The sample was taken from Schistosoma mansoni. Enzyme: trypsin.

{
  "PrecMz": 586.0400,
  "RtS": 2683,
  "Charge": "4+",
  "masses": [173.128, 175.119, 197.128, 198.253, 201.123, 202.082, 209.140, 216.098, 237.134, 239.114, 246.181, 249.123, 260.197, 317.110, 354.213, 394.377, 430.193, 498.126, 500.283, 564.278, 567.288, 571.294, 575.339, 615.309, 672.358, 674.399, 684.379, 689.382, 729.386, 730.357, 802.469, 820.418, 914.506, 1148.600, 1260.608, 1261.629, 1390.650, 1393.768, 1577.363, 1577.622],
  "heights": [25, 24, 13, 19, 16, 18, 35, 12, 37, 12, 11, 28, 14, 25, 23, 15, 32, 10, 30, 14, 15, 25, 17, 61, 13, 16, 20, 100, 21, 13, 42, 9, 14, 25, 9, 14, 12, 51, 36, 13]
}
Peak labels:
  239.114 b2
  260.197 y2
  317.110 internal NDS
  430.193 internal INSD
  575.339 y5
  672.358 y6-17
  689.382 y6
  802.469 y7
Candidate: HTDYKNDSYISSQINSDIIK
Probability correct: 90%
Calculated monoisotopic mass: 2340.1234 Da
Precursor error: +3.2 ppm
Cleavages seen: 5 of 19
Protein's organism: Schistosoma mansoni
Residues whose order the peaks leave open: H1-T2, D3-Q13, S16-I18, I19-K20